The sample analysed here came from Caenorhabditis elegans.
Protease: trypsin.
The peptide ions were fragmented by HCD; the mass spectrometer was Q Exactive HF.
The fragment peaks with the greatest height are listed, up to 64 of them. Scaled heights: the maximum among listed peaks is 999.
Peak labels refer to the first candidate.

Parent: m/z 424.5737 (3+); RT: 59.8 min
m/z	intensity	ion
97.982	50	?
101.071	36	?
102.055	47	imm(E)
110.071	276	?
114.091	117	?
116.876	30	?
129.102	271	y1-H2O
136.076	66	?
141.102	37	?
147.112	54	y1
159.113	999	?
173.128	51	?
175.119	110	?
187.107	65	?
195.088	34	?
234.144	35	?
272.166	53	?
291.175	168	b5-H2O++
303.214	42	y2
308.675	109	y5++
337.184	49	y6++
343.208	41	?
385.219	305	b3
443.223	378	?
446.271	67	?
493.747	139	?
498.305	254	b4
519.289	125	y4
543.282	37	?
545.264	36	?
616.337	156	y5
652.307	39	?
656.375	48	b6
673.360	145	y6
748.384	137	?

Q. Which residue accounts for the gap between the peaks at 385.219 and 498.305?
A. The spacing comes out at 113.086. That corresponds to leucine or isoleucine (L/I), residue mass 113.084.

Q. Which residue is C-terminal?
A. K, lysine.

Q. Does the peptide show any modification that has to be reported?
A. No modifications to list.

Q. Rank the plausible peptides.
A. RVEITGPTDRK
Confidence in the match: secure